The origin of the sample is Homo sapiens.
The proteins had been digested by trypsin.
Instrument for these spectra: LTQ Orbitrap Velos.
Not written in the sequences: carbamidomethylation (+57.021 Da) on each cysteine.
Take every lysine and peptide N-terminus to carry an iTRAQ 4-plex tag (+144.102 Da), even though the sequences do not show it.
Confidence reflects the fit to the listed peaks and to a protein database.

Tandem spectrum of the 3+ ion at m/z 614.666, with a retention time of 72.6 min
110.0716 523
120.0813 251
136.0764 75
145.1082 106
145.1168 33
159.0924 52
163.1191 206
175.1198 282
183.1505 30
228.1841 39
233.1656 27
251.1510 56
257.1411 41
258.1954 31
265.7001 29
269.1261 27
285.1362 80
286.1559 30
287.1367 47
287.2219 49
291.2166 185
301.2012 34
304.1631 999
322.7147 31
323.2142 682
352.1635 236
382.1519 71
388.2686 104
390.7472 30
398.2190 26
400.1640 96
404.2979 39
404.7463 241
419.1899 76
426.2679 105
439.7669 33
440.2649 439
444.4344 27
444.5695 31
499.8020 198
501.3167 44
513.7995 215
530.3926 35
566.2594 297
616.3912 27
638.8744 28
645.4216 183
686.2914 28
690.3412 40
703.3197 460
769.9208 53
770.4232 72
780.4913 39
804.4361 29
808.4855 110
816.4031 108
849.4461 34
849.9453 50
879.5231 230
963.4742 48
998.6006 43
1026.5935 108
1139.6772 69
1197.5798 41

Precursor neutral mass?
1840.976 Da = 3 × (m/z − 1.00728).

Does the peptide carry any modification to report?
None.

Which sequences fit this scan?
LKDYAFIHFDER
Probability: 99%
Lower-ranked matches: none

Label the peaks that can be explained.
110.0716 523 imm. H
120.0813 251 imm. F
136.0764 75 imm. Y
145.1082 106 ?
145.1168 33 ?
159.0924 52 ?
163.1191 206 ?
175.1198 282 y1
183.1505 30 ?
228.1841 39 ?
233.1656 27 ?
251.1510 56 int(IH)
257.1411 41 int(HF-28)
258.1954 31 b1
265.7001 29 b2^2
269.1261 27 ?
285.1362 80 int(HF)
286.1559 30 y2-18
287.1367 47 y2-17
287.2219 49 ?
291.2166 185 ?
301.2012 34 ?
304.1631 999 y2
322.7147 31 ?
323.2142 682 b3^2
352.1635 236 y5^2
382.1519 71 ?
388.2686 104 ?
390.7472 30 ?
398.2190 26 int(FIH)
400.1640 96 int(HFD)
404.2979 39 ?
404.7463 241 b4^2
419.1899 76 y3
426.2679 105 ?
439.7669 33 ?
440.2649 439 b5^2
444.4344 27 ?
444.5695 31 ?
499.8020 198 ?
501.3167 44 ?
513.7995 215 b6^2
530.3926 35 b2
566.2594 297 y4
616.3912 27 ?
638.8744 28 b8^2
645.4216 183 b3
686.2914 28 y5-17
690.3412 40 ?
703.3197 460 y5
769.9208 53 b10^2
770.4232 72 b10^2 13C
780.4913 39 a4
804.4361 29 ?
808.4855 110 b4
816.4031 108 y6
849.4461 34 ?
849.9453 50 ?
879.5231 230 b5
963.4742 48 y7
998.6006 43 a6
1026.5935 108 b6
1139.6772 69 b7
1197.5798 41 y9